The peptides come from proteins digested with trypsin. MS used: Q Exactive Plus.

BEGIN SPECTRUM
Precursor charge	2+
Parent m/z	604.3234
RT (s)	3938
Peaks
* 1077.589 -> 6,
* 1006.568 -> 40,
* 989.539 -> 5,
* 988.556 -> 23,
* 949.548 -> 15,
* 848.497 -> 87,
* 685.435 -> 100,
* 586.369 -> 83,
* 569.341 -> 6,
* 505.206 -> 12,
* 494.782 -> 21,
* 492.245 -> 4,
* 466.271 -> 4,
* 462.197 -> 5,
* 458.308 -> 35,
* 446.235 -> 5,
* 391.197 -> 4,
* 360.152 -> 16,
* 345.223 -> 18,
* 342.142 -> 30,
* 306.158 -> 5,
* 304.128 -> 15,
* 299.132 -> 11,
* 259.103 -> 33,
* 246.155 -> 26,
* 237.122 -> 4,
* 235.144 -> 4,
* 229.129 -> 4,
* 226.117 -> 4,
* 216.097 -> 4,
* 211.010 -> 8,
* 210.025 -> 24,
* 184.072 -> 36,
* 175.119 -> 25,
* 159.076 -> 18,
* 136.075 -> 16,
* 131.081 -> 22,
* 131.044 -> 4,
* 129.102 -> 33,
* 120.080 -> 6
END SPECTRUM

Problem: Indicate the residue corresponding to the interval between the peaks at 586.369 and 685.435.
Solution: The gap comes to 99.066. The residue that fits is valine (V), residue mass 99.068.

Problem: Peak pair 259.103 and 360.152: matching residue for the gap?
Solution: Peak-to-peak difference 101.049; matches threonine (T), residue mass 101.048.

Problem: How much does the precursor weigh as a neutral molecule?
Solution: 1206.632 Da; that is (m/z − 1.00728) times 2.

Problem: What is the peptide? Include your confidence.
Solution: [Carbamyl]-SAGTYVQIVAR
Confidence: 0.90

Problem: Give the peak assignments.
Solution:
ion	m/z
b1	131.044
internal GT-CO	131.081
imm. Y	136.075
internal GT	159.076
y1	175.119
b2-H2O	184.072
y2-NH3	229.129
y2	246.155
b3	259.103
b4-H2O	342.142
y3	345.223
b4	360.152
internal YVQ	391.197
y4	458.308
y8-H2O^2+	466.271
internal TYVQ	492.245
y9-H2O^2+	494.782
b5-H2O	505.206
y5-NH3	569.341
y5	586.369
y6	685.435
y7	848.497
y8	949.548
y9-H2O	988.556
y9-NH3	989.539
y9	1006.568

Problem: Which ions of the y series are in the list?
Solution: y1, y2, y3, y4, y5, y6, y7, y8 and y9.

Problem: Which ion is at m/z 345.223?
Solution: What appears at m/z 345.223 is y3, namely the last 3 residues (VAR), charge 1+.

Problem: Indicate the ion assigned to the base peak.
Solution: m/z 685.435 is labelled y6, which refers to the last 6 residues (VQIVAR), charge 1+.

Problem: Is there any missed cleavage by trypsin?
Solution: No.